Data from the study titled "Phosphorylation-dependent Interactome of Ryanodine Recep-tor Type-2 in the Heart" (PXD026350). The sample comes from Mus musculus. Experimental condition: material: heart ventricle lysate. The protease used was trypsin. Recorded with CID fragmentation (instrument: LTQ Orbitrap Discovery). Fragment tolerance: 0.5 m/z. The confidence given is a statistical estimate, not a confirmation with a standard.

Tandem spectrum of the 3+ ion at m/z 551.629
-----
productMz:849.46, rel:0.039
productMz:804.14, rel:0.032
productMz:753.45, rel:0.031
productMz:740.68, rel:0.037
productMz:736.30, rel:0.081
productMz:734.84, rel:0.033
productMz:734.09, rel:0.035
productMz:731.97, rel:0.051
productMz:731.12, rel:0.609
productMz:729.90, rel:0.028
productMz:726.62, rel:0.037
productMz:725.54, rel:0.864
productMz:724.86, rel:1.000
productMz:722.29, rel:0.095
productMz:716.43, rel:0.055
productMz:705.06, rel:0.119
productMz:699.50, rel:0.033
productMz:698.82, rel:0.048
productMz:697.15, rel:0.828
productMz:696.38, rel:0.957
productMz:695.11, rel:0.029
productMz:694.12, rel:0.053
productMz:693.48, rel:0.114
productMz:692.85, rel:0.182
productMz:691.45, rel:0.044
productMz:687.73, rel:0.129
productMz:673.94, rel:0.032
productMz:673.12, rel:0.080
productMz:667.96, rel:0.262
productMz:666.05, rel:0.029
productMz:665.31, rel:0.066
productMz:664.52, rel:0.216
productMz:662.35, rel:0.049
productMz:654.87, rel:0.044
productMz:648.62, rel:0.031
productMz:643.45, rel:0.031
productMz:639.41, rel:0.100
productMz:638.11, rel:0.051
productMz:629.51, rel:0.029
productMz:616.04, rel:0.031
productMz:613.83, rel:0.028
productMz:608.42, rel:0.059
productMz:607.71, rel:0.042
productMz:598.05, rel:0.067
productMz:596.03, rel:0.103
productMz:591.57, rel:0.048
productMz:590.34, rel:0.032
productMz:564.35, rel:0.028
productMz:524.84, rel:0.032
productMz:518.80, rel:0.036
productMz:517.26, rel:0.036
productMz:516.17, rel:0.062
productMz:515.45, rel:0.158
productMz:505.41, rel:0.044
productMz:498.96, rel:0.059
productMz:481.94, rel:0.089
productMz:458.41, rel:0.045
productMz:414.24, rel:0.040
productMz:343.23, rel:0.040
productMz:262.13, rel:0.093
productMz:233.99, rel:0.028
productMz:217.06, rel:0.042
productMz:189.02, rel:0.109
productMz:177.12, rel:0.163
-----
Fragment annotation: 177.12 a1, 262.13 b2, 481.94 y8²⁺, 590.34 y5-H2O, 596.03 y10²⁺, 608.42 y5, 639.41 y11²⁺, 667.96 y12²⁺, 691.45 b7, 696.38 y13²⁺, 724.86 y14²⁺, 736.30 y6, 849.46 y7
Suggested sequence: (cam)-FGGGSVELLKQM(ox)VSK
Probability correct: 70%
Lower-ranked matches: none